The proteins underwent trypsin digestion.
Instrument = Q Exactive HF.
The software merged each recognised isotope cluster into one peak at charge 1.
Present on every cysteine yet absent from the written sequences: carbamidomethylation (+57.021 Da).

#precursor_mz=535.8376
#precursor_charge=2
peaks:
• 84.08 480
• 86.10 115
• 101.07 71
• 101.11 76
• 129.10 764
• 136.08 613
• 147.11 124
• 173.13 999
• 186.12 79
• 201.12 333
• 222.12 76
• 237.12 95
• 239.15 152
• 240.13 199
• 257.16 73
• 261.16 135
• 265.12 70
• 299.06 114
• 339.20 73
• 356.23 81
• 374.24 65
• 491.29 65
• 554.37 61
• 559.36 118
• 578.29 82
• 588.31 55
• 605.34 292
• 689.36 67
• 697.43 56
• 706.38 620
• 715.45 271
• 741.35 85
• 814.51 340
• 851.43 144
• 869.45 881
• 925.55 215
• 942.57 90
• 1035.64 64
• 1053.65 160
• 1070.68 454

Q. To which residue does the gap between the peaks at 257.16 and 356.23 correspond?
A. The interval measures 99.07 and matches valine (V), residue mass 99.07.

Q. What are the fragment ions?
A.
* 147.11 = y1 +K
* 261.16 = y2 +N
* 374.24 = y3 +L
* 559.36 = y5 +GK
* 715.45 = y7 +GV
* 814.51 = y8 +V
* 942.57 = y9 +Q
* 257.16 = b2 +KQ
* 356.23 = b3 +V
* 129.10 = y1-H2O
* 925.55 = y9-NH3
* 239.15 = b2-H2O
* 240.13 = b2-NH3
* 339.20 = b3-NH3
* 101.11 = a1
* 84.08 = imm(K-NH3)
* 86.10 = imm(L/I)
* 101.07 = imm(Q)

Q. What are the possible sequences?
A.
#1 KQVGVGKLNK [99%]

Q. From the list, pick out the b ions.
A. b2 and b3.

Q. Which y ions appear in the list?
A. y1, y2, y3, y5, y7, y8 and y9.